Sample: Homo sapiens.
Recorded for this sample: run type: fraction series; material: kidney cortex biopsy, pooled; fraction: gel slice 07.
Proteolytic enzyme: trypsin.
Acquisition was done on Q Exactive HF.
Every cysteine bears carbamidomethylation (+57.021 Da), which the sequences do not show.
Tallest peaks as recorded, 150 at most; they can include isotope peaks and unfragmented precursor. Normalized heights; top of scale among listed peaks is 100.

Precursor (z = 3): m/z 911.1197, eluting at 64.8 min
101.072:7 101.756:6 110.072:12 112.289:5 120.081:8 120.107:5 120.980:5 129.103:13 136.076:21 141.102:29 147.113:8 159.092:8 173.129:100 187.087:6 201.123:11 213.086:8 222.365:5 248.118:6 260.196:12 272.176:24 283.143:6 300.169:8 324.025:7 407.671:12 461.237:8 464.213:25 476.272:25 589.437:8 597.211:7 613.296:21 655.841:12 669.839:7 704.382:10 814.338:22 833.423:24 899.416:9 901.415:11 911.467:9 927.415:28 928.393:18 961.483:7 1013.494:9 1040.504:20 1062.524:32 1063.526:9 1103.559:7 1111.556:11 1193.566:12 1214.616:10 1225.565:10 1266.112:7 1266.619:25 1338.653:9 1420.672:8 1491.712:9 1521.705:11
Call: SIPDTYAEHLIAGGLMTQEEVSEIK (prob. 0.90)
Calculated monoisotopic mass: 2730.3422 Da
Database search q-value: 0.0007
Protein: 2-oxoadipate dehydrogenase complex component E1 (DHTKD1, Q96HY7)
Protein positions: 457-481
Precursor neutral mass: 2730.337 Da
Peak identities: 147.11 y1; 260.20 y2; 476.27 y4; 704.38 y6; 833.42 y7; 961.48 y8; 1062.52 y9; 1193.57 y10; 1420.67 y13; 1491.71 y14; 1266.11 y23++; 201.12 b2; 129.10 y1-H2O; 173.13 a2; 110.07 Imm-H; 136.08 Imm-Y; 1063.53 y9 isotope